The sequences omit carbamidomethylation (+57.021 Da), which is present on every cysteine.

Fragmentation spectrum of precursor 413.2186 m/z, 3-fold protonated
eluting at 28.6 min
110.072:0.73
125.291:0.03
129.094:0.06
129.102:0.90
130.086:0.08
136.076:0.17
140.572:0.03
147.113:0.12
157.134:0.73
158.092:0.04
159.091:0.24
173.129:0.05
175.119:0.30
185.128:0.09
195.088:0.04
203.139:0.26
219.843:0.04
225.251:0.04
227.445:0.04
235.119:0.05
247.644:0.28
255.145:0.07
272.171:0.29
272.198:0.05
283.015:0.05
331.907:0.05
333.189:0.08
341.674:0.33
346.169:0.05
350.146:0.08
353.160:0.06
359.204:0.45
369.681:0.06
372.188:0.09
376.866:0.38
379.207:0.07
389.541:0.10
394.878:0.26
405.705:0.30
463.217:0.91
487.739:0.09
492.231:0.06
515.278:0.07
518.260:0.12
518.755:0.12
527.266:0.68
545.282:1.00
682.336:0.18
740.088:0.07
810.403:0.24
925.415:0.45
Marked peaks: 175.12 -> y1+, 272.17 -> y2+, 359.20 -> y3+, 545.28 -> y4+, 682.34 -> y5+, 341.67 -> y5++, 810.40 -> y7+, 405.71 -> y7++, 925.42 -> y8+, 463.22 -> y8++, 527.27 -> y9++, 389.54 -> y10+++, 185.13 -> b2+, 158.09 -> y1-NH3+, 255.15 -> y2-NH3+, 518.26 -> y9-H2O++, 518.76 -> y9-NH3++, 157.13 -> a2+, 372.19 -> internal KN[Deamidated]GA, 110.07 -> imm(H), 159.09 -> imm(W)
Likeliest peptide: ALKN[Deamidated]GAHWSPR
Posterior probability: 99%
Molecular formula: C55H84N18O15 | Precursor error: -1.9 ppm | Intensity explained: 67% | Neutral mass: 1236.634 Da | Order taken from the database: G5-A6

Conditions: This one is from Homo sapiens. Proteolysis was carried out with trypsin. Note that fragmentation was by HCD.